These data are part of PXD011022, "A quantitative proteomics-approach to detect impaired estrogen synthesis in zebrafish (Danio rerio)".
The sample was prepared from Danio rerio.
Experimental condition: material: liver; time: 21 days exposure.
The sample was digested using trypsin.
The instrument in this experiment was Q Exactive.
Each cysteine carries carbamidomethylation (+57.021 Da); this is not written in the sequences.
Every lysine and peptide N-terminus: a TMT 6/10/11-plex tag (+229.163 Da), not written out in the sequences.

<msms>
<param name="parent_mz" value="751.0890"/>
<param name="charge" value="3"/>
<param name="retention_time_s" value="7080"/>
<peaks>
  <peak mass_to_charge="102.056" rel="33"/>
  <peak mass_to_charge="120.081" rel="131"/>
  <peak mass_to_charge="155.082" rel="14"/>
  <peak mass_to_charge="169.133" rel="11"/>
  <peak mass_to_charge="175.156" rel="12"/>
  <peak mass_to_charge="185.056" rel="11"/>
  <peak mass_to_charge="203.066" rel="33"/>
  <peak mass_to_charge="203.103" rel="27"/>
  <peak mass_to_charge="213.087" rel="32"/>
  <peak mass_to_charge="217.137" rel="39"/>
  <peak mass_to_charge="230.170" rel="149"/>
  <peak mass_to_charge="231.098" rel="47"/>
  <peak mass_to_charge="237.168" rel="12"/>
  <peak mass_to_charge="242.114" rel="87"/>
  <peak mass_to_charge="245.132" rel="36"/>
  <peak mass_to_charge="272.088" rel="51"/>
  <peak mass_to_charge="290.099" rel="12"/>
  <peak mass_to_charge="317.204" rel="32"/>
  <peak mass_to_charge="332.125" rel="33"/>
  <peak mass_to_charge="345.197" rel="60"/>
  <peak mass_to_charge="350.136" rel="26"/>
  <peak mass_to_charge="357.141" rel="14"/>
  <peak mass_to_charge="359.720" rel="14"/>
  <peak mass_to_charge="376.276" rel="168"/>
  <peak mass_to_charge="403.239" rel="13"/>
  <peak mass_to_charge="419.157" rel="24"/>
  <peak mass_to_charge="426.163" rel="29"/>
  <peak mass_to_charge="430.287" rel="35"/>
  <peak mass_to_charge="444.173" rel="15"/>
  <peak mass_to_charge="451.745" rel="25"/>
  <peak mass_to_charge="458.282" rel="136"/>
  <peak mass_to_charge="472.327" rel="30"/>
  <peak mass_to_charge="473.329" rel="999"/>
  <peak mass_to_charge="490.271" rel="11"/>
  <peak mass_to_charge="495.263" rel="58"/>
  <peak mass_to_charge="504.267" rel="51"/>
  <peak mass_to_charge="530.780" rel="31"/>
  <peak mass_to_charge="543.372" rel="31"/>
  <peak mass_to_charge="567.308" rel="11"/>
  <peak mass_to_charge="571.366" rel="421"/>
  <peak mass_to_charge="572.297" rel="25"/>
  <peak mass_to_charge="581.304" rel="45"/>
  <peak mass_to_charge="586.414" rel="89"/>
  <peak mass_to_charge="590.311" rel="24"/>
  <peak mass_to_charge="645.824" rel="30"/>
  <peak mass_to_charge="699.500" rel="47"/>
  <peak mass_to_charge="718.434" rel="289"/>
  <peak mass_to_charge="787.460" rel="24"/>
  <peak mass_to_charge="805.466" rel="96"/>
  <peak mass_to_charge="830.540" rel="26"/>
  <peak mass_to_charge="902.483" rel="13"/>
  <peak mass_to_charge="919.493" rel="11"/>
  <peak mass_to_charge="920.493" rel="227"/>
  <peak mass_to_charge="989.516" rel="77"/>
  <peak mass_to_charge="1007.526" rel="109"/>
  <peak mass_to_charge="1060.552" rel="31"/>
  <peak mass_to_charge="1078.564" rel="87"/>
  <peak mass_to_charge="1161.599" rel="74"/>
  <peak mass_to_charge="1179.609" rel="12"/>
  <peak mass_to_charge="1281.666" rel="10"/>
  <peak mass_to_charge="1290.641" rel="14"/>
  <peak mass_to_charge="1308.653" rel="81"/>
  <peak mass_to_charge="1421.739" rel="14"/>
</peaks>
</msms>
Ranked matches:
* DLIFSDSATELMLLPK	very strong
Mods: only the fixed ones
Molecular formula: C97[13C]8H173N19[15N]2O30S
Organism: Danio rerio
Measured neutral mass: 2250.245 Da
Assigned peaks:
y1 +K: 376.276
y2 +P: 473.329
y2^2: 237.168
y3 +L: 586.414
y4 +L: 699.500
y5 +M: 830.540
b1 +D: 345.197
b2 +L: 458.282
b3 +I: 571.366
b4 +F: 718.434
b5 +S: 805.466
b6 +D: 920.493
b7 +S: 1007.526
b8 +A: 1078.564
b9 +T: 1179.609
b10 +E: 1308.653
b11 +L: 1421.739
b5-H2O: 787.460
b6-H2O: 902.483
b7-H2O: 989.516
b8-H2O: 1060.552
b9-H2O: 1161.599
b10-H2O: 1290.641
a1: 317.204
a2: 430.287
a3: 543.372
int(SD-H2O): 185.056
int(SD): 203.066
int(TE-CO): 203.103
int(TE-H2O): 213.087
int(LM-CO): 217.137
int(TE): 231.098
int(LM): 245.132
int(SDS-H2O): 272.088
int(SDS): 290.099
int(FSD-H2O): 332.125
int(FSD): 350.136
imm. E: 102.056
imm. F: 120.081
tag ion: 230.170